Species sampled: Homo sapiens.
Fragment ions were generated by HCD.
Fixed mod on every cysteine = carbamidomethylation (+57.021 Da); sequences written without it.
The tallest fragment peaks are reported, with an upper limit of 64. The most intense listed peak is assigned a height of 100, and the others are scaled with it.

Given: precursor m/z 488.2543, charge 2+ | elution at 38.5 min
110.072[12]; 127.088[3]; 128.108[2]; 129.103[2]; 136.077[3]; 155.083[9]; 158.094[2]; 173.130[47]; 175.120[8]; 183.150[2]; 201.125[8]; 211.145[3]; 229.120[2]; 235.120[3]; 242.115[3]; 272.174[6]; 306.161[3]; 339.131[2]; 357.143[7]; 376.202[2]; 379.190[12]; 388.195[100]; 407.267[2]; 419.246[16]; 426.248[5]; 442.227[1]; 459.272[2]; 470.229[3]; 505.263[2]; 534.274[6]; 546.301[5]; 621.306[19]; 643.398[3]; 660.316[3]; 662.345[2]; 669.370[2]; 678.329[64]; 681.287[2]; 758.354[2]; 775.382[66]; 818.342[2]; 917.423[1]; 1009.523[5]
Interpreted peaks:
- internal PG-CO, 127.088
- internal PG, 155.083
- y1-NH3, 158.094
- a2, 173.130
- y1, 175.120
- internal IP-CO, 183.150
- b2, 201.125
- internal IP, 211.145
- internal DI, 229.120
- internal PGS, 242.115
- y2, 306.161
- internal PGSD, 357.143
- y7-H2O 2+, 379.190
- y7 2+, 388.195
- y3, 419.246
- internal PGSDI, 470.229
- y4, 534.274
- y5, 621.306
- y6-H2O, 660.316
- y6, 678.329
- y7-NH3, 758.354
- y7, 775.382
Rank 1: SIPGSDIMR (prob. 99%)
Elemental formula: C40H70N12O14S; Calculated monoisotopic mass: 974.4855 Da; Intensity explained: 86%; Order taken from the database: S1-I2